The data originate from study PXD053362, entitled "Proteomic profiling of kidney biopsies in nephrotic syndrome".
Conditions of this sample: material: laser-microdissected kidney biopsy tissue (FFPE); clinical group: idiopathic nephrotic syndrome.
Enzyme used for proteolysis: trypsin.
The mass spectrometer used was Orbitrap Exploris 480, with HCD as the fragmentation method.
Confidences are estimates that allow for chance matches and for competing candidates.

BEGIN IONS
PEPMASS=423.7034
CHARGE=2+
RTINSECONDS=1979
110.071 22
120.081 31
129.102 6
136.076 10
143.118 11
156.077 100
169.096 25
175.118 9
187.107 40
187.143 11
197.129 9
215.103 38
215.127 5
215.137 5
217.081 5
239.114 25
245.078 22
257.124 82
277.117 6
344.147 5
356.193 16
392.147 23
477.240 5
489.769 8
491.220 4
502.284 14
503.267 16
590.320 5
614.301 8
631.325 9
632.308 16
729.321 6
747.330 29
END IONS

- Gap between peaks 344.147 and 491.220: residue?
  Difference 147.073, in line with phenylalanine (F) (residue mass 147.068).

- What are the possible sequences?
  #1 VDEFVTH (0.99)

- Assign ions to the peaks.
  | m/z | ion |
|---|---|
| 156.08 | y1 |
| 257.12 | y2 |
| 356.19 | y3 |
| 503.27 | y4 |
| 632.31 | y5 |
| 747.33 | y6 |
| 215.10 | b2 |
| 344.15 | b3 |
| 491.22 | b4 |
| 239.11 | y2-H2O |
| 614.30 | y5-H2O |
| 729.32 | y6-H2O |
| 187.11 | a2 |
| 217.08 | int(DE-CO) |
| 245.08 | int(DE) |
| 277.12 | int(EF) |
| 392.15 | int(DEF) |
| 110.07 | imm(H) |
| 120.08 | imm(F) |

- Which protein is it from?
  Alcohol dehydrogenase class-3 (ADH5, P11766), residues 342 to 348.

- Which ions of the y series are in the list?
  y1, y2, y3, y4, y5 and y6.

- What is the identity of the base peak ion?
  m/z: 156.077 | Ion: y1 | Description: the last residue (H), charge 1+

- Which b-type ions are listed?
  b2, b3 and b4.